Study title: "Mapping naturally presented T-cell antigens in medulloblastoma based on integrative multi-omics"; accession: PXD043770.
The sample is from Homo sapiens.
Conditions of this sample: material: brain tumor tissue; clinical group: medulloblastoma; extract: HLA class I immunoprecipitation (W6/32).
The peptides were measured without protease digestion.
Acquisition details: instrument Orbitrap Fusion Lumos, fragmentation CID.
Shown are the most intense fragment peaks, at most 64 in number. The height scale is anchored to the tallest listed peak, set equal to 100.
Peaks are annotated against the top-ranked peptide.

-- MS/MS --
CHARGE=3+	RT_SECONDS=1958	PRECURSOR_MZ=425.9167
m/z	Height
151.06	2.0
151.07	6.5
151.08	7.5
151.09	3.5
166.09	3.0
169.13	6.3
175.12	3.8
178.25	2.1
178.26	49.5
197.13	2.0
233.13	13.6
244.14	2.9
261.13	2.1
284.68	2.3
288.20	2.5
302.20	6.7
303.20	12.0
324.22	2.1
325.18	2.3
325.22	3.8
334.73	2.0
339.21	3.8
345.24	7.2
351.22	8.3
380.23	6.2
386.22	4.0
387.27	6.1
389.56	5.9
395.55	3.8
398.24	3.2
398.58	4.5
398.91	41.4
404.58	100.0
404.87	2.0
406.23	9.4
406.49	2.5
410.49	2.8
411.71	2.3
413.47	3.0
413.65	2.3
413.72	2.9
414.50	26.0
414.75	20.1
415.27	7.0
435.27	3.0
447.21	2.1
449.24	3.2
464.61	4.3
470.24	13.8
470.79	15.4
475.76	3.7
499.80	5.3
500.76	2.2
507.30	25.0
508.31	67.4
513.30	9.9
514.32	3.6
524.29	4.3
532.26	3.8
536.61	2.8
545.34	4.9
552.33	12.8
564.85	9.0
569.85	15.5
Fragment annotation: 404.58 [prec-CH4SO+++], 508.31 [y8++], 233.13 [a2], 564.85 [y9++], 351.22 [y6++], 415.27 [y7++], 387.27 [y3], 499.80 [y8-NH3++], 545.34 [y5], 175.12 [y1], 339.21 [y8+++], 288.20 [y2], 447.21 [b3], 261.13 [b2], 197.13 [b2-CH4SO]
Suggested sequence: M[+15.9949]IWKRSAVLR
Chance of being right: 99%
PTMs: oxidation on M1 | Intensity explained: 38% | Bonds covered: 8 of 9 | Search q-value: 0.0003 | Order not shown by the fragments: S6-A7